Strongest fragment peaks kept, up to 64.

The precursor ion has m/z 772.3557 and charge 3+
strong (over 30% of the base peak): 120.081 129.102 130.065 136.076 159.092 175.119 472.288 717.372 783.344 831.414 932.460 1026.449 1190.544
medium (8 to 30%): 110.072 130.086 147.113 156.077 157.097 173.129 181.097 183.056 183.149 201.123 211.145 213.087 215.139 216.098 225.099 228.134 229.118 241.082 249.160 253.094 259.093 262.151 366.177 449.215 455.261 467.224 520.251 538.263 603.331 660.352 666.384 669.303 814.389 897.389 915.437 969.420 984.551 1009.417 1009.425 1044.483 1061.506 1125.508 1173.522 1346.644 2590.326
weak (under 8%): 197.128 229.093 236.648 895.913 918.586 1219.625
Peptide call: N(+0.98)HLTAMNWGVEETNGGMPLSR (95%)
PTMs: deamidation on N1 | Elemental formula: C97H151N29O33S2 | Theoretical neutral mass: 2314.0471 Da | Precursor error: -0.8 ppm | Share of listed intensity explained: 78% | Measured neutral mass: 2314.045 Da | Residues the ladder does not order: N1-H2, P18-L19
Ion assignments: 175.119 is y(1); 262.151 is y(2); 472.288 is y(4); 236.648 is y(4)^2; 603.331 is y(5); 660.352 is y(6); 717.372 is y(7); 831.414 is y(8); 932.460 is y(9); 1061.506 is y(10); 1190.544 is y(11); 1346.644 is y(13); 253.094 is b(2); 366.177 is b(3); 467.224 is b(4); 538.263 is b(5); 669.303 is b(6); 783.344 is b(7); 969.420 is b(8); 1026.449 is b(9); 1125.508 is b(10); 455.261 is y(4)-17; 228.134 is y(4)-17^2; 814.389 is y(8)-17; 915.437 is y(9)-17; 1044.483 is y(10)-17; 1173.522 is y(11)-17; 449.215 is b(4)-18; 520.251 is b(5)-18; 1009.417 is b(9)-17; 225.099 is a(2); 129.102 is GV-28 internal; 157.097 is GV internal; 173.129 is LS-28 internal; 183.149 is PL-28 internal; 197.128 is LT-18 internal; 201.123 is LS internal; 211.145 is PL internal; 215.139 is LT internal; 216.098 is TN internal; 229.093 is NGG internal; 229.118 is VE internal; 241.082 is EE-18 internal; 259.093 is EE internal; 110.072 is immonium H; 159.092 is immonium W

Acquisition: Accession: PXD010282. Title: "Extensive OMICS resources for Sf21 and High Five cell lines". Species listed for the study: Spodoptera frugiperda and Trichoplusia ni. Recorded for this sample: strain: Sf21; material: cells; extract: tryptic peptides, high pH reversed-phase prefractionated; method: MaxQuant Andromeda peak list, HCD FTMS. Proteins were subjected to digestion with trypsin. Fragments with a clear isotope pattern were recalculated as singly charged ions.